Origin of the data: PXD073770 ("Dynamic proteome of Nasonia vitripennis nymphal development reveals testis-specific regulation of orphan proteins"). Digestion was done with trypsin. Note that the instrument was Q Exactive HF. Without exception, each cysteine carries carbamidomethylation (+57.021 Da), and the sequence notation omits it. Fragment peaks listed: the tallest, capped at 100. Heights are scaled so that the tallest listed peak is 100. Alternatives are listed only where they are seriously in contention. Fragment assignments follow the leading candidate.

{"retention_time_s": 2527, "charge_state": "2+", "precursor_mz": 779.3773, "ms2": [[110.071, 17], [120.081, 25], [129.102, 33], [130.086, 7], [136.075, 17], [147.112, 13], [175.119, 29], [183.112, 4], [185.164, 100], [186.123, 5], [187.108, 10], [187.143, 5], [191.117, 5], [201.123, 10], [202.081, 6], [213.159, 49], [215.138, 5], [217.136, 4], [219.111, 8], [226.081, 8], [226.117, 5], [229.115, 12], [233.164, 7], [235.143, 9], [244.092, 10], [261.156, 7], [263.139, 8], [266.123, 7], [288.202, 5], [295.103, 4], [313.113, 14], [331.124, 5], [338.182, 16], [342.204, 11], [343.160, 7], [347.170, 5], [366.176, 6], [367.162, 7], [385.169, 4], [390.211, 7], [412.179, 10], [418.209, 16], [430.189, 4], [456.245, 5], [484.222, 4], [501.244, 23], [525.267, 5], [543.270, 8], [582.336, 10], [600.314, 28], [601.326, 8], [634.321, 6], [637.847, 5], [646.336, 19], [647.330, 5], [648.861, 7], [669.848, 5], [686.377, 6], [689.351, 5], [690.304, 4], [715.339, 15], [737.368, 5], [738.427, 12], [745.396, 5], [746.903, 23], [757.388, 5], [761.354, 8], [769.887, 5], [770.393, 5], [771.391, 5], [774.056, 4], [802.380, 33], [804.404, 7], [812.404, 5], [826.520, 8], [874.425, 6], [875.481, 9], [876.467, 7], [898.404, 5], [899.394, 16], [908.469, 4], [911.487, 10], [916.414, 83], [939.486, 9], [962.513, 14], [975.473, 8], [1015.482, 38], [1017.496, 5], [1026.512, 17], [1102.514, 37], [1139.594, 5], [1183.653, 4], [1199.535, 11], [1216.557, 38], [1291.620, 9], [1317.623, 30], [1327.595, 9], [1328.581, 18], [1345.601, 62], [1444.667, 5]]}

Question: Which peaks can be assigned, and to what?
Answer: y1 +R (175.119) | y2 +Y (338.182) | y3 +Y (501.244) | y4 +V (600.314) | y5 +D (715.339) | y7 +NS (916.414) | y8 +V (1015.482) | y9 +S (1102.514) | y10 +N (1216.557) | y11 +E (1345.601) | y12 +V (1444.667) | b2 +IV (213.159) | b3 +E (342.204) | b4 +N (456.245) | y3-NH3 (484.222) | y7-H2O (898.404) | y7-NH3 (899.394) | y10-NH3 (1199.535) | y11-H2O (1327.595) | y11-NH3 (1328.581) | b5-H2O (525.267) | a2 (185.164) | internal SV (187.108) | internal NS (202.081) | internal EN-H2O (226.081) | internal VY-CO (235.143) | internal EN (244.092) | internal VY (263.139) | internal ENS-H2O (313.113) | internal ENS (331.124) | internal VEN (343.160) | immonium Y (136.075)

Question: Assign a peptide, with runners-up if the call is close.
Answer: IVENSVNSDVYYR (99%)

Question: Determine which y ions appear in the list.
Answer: y1, y2, y3, y4, y5, y7, y8, y9, y10, y11 and y12.

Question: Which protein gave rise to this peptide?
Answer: Ig-like domain-containing protein (A0A7M7QQW0), residues 4854 to 4866; the same sequence is also encoded elsewhere (other genes: 10).

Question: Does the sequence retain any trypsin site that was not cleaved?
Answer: Count: 0.